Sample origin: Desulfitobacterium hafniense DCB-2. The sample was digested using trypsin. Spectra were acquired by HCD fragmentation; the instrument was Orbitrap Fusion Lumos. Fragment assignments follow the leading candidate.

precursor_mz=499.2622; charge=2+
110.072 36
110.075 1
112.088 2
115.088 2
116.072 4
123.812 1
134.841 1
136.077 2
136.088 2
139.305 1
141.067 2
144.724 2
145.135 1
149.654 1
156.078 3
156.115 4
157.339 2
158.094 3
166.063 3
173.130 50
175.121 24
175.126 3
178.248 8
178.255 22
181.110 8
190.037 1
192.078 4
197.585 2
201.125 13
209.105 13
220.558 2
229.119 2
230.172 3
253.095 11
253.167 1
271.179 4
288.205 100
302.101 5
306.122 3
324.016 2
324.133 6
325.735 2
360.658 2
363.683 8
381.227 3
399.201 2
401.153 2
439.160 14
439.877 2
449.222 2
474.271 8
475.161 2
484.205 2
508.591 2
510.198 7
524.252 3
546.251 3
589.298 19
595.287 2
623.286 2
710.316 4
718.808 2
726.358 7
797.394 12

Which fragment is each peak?
- 110.072: Imm-H
- 112.088: Imm-R-NH3
- 158.094: y1-NH3
- 173.130: a2
- 175.121: y1
- 181.110: internal-AH-CO
- 201.125: b2
- 209.105: internal-AH
- 229.119: internal-DI
- 253.095: internal-HD
- 271.179: y2-NH3
- 288.205: y2
- 302.101: internal-DAD
- 324.133: internal-AHD
- 363.683: y6²⁺
- 399.201: y7²⁺
- 439.160: internal-HDAD
- 474.271: y4
- 524.252: b5
- 589.298: y5
- 595.287: b6
- 710.316: b7
- 726.358: y6
- 797.394: y7

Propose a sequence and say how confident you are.
SLAHDADIR
Assignment confidence: high

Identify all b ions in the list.
b2, b5, b6 and b7.

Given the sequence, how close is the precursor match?
The m/z calculates to 499.2567, so the error is +11.0 ppm.